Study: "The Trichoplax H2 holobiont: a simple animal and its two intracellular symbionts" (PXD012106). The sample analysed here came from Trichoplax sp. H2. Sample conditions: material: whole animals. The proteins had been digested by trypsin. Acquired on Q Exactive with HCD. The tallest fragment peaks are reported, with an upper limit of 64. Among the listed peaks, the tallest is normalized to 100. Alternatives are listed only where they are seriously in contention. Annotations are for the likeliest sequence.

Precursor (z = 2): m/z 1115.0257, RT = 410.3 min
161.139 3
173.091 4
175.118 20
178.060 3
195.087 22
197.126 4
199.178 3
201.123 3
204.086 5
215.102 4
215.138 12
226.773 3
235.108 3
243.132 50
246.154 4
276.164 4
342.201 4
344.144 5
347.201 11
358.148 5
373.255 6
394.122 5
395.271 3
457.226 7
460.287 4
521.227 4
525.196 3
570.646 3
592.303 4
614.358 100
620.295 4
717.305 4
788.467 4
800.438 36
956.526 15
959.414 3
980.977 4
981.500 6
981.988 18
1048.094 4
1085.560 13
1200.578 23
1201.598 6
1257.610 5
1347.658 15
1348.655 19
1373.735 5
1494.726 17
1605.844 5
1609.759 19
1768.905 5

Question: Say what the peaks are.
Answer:
175.118	y1 +R
276.164	y2 +T
347.201	y3 +A
460.287	y4 +L
614.358	y6 +PG
800.438	y7 +W
956.526	y9 +GV
1085.560	y10 +E
1347.658	y12 +FD
1494.726	y13 +F
1609.759	y14 +D
243.132	b2 +LE
342.201	b3 +V
457.226	b4 +D
717.305	b6-H2O
215.138	a2
173.091	internal AT
215.102	internal VD
344.144	internal EVD
394.122	internal DYD
525.196	internal DFFD
1348.655	y12+i

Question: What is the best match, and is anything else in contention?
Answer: LEVDYDFFDEGVWPGLATR - very strong

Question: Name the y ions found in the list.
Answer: y1, y2, y3, y4, y6, y7, y9, y10, y12, y13 and y14.

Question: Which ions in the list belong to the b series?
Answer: b2, b3 and b4.

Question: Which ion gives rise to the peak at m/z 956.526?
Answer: m/z 956.526 corresponds to y9, i.e. the last 9 residues (GVWPGLATR), charge 1+.